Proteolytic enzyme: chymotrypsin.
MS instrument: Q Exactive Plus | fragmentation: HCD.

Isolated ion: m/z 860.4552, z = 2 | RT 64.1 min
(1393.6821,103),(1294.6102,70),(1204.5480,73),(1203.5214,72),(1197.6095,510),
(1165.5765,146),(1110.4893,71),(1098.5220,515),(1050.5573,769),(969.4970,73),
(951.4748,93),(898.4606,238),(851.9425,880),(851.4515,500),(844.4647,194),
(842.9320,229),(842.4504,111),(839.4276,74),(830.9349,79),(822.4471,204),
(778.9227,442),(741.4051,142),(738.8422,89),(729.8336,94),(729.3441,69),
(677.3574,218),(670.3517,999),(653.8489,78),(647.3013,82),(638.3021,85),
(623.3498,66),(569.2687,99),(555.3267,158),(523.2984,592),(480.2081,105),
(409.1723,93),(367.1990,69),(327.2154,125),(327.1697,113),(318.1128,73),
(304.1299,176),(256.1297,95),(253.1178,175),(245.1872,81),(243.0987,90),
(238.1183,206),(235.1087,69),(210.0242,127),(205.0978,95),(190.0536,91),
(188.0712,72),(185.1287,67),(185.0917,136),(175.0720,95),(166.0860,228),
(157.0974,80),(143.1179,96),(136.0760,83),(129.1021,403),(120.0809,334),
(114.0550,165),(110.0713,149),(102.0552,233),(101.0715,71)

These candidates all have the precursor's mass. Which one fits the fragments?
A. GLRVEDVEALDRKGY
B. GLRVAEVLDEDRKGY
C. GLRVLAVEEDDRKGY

The answer is A, GLRVEDVEALDRKGY. How many b and y ions does each candidate match? 15 for A, 8 for B and 9 for C.

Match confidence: confident, 99%
Assignments: 367.20: y(3), 523.30: y(4), 822.45: y(7), 1050.56: y(9), 1165.58: y(10), 1294.61: y(11), 1393.68: y(12), 327.22: b(3), 555.33: b(5), 670.35: b(6), 898.46: b(8), 969.50: b(9), 1197.61: b(11), 677.36: b(12)^2+, 741.41: b(13)^2+, 143.12: a(2), 851.45: prec-H2O^2+, 851.94: prec-NH3^2+, 185.13: internal AL, 102.06: imm(E), 136.08: imm(Y)